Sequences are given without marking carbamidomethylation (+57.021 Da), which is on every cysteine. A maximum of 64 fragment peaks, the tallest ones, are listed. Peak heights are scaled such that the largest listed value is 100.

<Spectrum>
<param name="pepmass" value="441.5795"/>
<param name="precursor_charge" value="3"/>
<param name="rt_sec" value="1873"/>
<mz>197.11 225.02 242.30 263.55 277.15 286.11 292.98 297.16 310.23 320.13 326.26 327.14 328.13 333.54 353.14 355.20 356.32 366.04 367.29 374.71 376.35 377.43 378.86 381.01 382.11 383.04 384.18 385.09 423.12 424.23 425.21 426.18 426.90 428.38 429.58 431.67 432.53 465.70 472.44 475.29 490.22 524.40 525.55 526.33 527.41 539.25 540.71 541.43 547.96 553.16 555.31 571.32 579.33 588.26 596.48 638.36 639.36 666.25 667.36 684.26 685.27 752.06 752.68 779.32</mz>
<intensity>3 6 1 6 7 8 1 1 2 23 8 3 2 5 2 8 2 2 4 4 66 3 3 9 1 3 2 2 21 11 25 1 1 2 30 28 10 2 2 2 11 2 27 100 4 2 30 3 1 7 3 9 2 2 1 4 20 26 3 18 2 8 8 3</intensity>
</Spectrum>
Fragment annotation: b5++ at 286.11; y5++ at 320.13; b3-H2O at 326.26; y6++ at 376.35; b4-H2O at 425.21; b4-H2O isotope at 426.18; y8++ at 490.22; y4 at 526.33; y4 isotope at 527.41; y9++ at 540.71; b5 at 571.32; y5 at 639.36; b6 at 684.26; b6 isotope at 685.27
Putative peptide: EITVQLIN(deam)YTK
Estimated confidence: high
Close rivals: none in contention
Modifications: deamidation on N8; Molecular formula: C60H99N13O20; Error: +2.8 ppm; Intensity explained: 53%; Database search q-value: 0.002

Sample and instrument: The analysed material came from Arabidopsis thaliana. Protein digestion was performed with trypsin. The instrument was LTQ Orbitrap, and the fragmentation method was CID. Low-resolution MS/MS; allow 0.5 m/z on fragment masses.